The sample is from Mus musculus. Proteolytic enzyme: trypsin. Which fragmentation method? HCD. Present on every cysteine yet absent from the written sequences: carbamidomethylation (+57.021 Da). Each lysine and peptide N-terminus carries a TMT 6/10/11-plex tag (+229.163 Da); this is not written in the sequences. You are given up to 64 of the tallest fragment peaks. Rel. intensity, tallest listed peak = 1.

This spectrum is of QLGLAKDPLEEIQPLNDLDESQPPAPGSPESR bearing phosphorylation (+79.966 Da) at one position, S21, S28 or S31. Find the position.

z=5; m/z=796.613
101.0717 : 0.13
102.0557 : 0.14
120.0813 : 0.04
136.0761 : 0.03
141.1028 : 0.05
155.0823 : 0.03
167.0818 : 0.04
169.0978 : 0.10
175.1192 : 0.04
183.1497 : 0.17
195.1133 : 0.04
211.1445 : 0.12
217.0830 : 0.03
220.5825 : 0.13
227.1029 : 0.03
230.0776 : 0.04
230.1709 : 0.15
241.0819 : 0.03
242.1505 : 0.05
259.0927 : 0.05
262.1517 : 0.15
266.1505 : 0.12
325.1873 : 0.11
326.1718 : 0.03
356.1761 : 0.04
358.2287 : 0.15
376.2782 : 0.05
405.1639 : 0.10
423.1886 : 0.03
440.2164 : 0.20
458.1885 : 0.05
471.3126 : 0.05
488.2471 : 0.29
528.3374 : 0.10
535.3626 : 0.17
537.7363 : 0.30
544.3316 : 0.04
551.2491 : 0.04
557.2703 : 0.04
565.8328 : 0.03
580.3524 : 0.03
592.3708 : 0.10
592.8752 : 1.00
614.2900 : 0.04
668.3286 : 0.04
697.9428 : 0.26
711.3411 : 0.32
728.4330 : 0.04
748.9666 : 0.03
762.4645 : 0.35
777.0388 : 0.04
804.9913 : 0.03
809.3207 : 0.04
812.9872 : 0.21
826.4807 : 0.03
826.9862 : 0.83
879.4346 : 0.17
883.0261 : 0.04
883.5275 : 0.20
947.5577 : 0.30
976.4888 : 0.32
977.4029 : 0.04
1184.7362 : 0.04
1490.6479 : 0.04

The modification lies on S28, hence QLGLAKDPLEEIQPLNDLDESQPPAPGS[+79.9663]PESR. y2 at 262.1517 and y4 at 488.2471 will fit S28 but will not fit S31. ion(s): y7²⁺ at 405.1639, y10²⁺ at 537.7363 and y9 at 977.4029 | fits: S28 | does not fit: S21.

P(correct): 0.99
Ions assigned:
- Imm-Q, 101.0717
- Imm-E, 102.0557
- internal-PA-CO, 141.1028
- internal-PG, 155.0823
- internal-PA, 169.0978
- y1, 175.1192
- internal-PL-CO, 183.1497
- internal-PP, 195.1133
- internal-PL, 211.1445
- internal-ES, 217.0830
- internal-PE, 227.1029
- internal-ND, 230.0776
- tag ion, 230.1709
- internal-EE-H2O, 241.0819
- internal-IQ, 242.1505
- internal-EE, 259.0927
- y2, 262.1517
- internal-PPA, 266.1505
- internal-PLN, 325.1873
- internal-DPL, 326.1718
- y7-H3PO4²⁺, 356.1761
- b1, 358.2287
- y7²⁺, 405.1639
- y9-H3PO4²⁺, 440.2164
- internal-NDLD, 458.1885
- b2, 471.3126
- y4, 488.2471
- b3, 528.3374
- b6²⁺, 535.3626
- y10²⁺, 537.7363
- internal-AKD, 544.3316
- y5-H3PO4, 557.2703
- b7²⁺, 592.8752
- y6-H3PO4, 614.2900
- internal-PLNDLD, 668.3286
- b9²⁺, 697.9428
- y7-H3PO4, 711.3411
- b10²⁺, 762.4645
- y7, 809.3207
- b11²⁺, 826.9862
- y9-H3PO4, 879.4346
- b12²⁺, 883.5275
- b13²⁺, 947.5577
- y10-H3PO4, 976.4888
- y9, 977.4029
- b7, 1184.7362